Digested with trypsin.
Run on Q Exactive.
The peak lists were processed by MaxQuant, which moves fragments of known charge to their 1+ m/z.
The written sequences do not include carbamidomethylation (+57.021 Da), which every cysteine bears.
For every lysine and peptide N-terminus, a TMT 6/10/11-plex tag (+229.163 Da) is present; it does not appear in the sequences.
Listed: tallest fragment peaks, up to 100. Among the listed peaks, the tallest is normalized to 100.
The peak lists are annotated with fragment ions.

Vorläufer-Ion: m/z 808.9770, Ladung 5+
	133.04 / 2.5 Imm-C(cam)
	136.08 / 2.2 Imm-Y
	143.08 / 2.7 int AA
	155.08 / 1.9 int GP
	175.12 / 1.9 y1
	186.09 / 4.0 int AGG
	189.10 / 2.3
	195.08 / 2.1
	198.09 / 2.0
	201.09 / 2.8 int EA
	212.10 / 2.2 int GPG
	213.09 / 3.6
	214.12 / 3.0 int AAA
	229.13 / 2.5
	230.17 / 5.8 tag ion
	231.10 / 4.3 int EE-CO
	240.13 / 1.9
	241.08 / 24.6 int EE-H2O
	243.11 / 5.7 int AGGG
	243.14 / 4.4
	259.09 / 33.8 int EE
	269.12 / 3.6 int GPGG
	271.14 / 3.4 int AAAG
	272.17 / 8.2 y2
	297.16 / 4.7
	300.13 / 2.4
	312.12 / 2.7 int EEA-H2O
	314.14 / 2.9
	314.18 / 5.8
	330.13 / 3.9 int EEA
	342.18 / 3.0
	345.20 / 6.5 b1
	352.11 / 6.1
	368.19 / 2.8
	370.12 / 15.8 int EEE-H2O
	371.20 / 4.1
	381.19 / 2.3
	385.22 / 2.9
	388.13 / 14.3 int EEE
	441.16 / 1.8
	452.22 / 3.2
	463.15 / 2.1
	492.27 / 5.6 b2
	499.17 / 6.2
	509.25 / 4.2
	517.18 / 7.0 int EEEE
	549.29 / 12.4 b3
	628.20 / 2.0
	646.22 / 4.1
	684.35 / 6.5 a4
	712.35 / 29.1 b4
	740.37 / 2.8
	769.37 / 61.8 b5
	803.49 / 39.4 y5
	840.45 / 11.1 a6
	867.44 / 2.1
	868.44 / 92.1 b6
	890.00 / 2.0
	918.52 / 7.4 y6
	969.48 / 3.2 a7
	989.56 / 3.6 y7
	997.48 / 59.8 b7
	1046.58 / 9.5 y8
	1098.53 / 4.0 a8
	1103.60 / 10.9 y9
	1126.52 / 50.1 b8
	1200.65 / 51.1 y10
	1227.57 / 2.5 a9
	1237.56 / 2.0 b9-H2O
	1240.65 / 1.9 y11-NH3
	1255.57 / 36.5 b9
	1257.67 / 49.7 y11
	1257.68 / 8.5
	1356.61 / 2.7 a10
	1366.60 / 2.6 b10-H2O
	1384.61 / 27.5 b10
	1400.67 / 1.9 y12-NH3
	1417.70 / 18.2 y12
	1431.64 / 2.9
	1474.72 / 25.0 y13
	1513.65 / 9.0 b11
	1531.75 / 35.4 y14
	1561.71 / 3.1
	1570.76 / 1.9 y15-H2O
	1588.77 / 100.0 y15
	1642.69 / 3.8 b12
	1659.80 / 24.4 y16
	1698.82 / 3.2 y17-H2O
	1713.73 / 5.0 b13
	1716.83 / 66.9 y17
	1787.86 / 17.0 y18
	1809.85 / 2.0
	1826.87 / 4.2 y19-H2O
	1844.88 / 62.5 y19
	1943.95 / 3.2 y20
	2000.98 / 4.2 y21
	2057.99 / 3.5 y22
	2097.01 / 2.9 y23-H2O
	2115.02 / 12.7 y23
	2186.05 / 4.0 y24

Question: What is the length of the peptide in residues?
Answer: Peptide length = 39 residues.

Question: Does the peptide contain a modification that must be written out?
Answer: No modification to report.

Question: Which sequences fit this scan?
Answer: DFGYGVEEEEEEAAAAGGGVGAGAGGGCGPGGADSSKPR
Confidence in the match: 0.99

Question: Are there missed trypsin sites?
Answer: None were missed.

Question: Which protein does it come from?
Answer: Ras-related GTP-binding protein C (RRAGC, Q9HB90), residues 25 to 63.

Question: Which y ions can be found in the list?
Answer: y1, y2, y5, y6, y7, y8, y9, y10, y11, y12, y13, y14, y15, y16, y17, y18, y19, y20, y21, y22, y23 and y24.

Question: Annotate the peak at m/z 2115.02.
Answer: Peak m/z 2115.02 -> y23: the last 23 residues (GGGVGAGAGGGCGPGGADSSKPR), charge 1+.